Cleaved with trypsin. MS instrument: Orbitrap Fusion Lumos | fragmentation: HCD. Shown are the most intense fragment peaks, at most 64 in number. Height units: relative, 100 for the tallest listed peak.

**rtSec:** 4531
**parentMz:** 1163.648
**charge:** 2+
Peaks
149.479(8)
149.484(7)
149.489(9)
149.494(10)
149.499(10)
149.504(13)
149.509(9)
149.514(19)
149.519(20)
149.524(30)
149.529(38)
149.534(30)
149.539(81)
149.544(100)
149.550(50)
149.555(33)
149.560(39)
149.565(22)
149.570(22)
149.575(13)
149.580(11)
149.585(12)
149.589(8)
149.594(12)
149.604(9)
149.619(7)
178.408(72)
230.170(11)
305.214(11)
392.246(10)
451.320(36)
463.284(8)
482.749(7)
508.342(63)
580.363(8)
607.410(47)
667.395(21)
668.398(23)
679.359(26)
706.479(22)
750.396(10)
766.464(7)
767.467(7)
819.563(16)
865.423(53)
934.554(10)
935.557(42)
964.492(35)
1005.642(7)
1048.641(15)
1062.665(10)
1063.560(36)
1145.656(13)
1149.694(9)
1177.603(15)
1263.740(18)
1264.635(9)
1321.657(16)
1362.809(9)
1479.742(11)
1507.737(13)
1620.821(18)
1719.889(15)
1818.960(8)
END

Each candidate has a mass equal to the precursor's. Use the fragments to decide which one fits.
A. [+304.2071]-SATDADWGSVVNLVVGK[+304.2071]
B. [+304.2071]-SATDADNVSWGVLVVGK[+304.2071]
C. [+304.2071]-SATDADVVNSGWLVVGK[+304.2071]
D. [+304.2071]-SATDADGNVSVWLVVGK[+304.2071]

Result: C, [+304.2071]-SATDADVVNSGWLVVGK[+304.2071]. How many b and y ions does each candidate match? 14 for A, 14 for B, 24 for C and 16 for D.

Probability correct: 0.99
Annotation:
508.342: y2
865.423: b6
607.410: y3
451.320: y1
1063.560: b8
964.492: b7
679.359: b4
706.479: y4
1620.821: b13
1263.740: y9
1321.657: b11
819.563: y5
1177.603: b9
1719.889: b14
1507.737: b12
305.214: whole tag
1479.742: a12
392.246: b1
1062.665: y7
750.396: b5
1149.694: y8
1362.809: y10
1264.635: b10
463.284: b2
1818.960: b15
1005.642: y6